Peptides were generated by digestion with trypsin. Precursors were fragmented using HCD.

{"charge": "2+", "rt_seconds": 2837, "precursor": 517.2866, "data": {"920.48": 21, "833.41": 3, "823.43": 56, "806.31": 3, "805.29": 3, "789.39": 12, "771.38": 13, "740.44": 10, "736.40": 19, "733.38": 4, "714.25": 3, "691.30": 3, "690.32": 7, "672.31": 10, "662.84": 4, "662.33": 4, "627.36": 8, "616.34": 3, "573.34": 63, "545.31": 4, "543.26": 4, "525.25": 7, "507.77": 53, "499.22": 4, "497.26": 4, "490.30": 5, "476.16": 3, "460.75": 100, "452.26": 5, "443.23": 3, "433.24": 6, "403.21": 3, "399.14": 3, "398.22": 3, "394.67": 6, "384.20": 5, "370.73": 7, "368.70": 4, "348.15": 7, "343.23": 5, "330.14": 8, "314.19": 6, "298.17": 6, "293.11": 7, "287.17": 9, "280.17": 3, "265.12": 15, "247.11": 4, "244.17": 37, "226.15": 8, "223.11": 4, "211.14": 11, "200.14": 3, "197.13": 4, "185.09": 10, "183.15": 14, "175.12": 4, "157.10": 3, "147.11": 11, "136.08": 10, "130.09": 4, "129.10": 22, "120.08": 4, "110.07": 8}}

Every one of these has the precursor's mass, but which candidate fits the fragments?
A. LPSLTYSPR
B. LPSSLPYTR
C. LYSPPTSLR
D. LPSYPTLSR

D; LPSYPTLSR. b and y ions with a match: 8 for A, 8 for B, 5 for C and 10 for D.

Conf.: confident, 99%
Marked peaks:
- 460.75: y8(2+)
- 573.34: y5
- 823.43: y7
- 920.48: y8
- 736.40: y6
- 183.15: a2
- 211.14: b2
- 185.09: internal PS
- 136.08: imm Y
- 287.17: y5(2+)
- 330.14: internal PSY-18
- 348.15: internal PSY
- 298.17: b3
- 175.12: y1
- 368.70: y6(2+)
- 157.10: internal PS-28
- 403.21: y7-18(2+)
- 443.23: b4-18
- 280.17: b3-18